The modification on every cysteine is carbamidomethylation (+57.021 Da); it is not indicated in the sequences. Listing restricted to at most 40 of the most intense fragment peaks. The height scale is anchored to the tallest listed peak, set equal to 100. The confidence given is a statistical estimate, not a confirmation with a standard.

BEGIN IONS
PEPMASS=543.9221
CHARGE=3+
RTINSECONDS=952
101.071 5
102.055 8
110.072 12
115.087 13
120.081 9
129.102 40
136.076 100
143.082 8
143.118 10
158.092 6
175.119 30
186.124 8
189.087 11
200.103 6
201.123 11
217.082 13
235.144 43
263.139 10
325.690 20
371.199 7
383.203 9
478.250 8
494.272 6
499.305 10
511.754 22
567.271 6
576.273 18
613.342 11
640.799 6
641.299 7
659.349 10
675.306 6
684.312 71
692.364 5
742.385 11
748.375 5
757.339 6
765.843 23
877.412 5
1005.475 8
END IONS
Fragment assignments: 102.055 -> E immonium; 120.081 -> F immonium; 136.076 -> Y immonium; 158.092 -> y1-NH3; 175.119 -> y1; 189.087 -> internal SE-CO; 217.082 -> internal SE; 235.144 -> a2; 263.139 -> b2; 325.690 -> y5^2; 383.203 -> y6^2; 494.272 -> y4; 511.754 -> y9^2; 567.271 -> y10-H2O^2; 576.273 -> y10^2; 640.799 -> y11^2; 641.299 -> y11^2 M+1; 675.306 -> y12-H2O^2; 684.312 -> y12^2; 748.375 -> y6-NH3; 765.843 -> y13^2; 877.412 -> y7-NH3; 1005.475 -> y9-NH3
First choice: VYSEEGAEDRTFAR - 99%
PTMs: none; Calculated monoisotopic mass: 1628.7431 Da; Intensity explained: 71%; From protein: Structural maintenance of chromosomes protein 1A (SMC1A, Q14683); Position in protein: 83-96; Species: Homo sapiens; Measured neutral mass: 1628.744 Da

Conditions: Species: Homo sapiens. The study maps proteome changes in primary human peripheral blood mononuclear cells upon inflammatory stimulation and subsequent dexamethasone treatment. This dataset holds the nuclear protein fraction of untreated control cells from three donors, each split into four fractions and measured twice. The sample: material: peripheral blood mononuclear cells; treatment: untreated control; extract: nuclear proteins; method: Q Exactive LC-MS/MS. The experiment used HCD for fragmentation.